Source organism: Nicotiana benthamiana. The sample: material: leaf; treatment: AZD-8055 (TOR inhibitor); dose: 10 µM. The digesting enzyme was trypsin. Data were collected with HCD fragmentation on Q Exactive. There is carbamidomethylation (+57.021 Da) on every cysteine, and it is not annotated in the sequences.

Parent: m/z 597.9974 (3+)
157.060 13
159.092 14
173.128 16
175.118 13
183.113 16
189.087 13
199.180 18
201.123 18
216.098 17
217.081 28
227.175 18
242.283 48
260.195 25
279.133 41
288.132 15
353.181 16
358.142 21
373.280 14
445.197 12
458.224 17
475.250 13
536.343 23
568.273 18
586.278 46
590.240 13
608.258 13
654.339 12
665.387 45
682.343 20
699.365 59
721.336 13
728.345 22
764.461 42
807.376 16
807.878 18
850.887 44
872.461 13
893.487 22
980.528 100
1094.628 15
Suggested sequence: LSQEQLLSEVEYLLK
Assignment confidence: 0.99
Mods: none; Chemical formula: C81H134N18O27; Calculated mass: 1790.9666 Da; Precursor error: +2.1 ppm; Bond coverage: 11 of 14; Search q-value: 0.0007; Precursor neutral mass: 1790.970 Da; Peptide ends: one end was not made by the enzyme
Peak annotations: 173.13 [a2], 183.11 [b2-H2O], 189.09 [internal SE-CO], 199.18 [internal LL-CO], 201.12 [b2], 216.10 [internal SQ], 217.08 [internal SE], 227.18 [internal LL], 260.20 [y2], 373.28 [y3], 458.22 [b4], 536.34 [y4], 568.27 [b5-H2O], 586.28 [b5], 665.39 [y5], 682.34 [b6-NH3], 699.37 [b6], 764.46 [y6], 893.49 [y7], 980.53 [y8]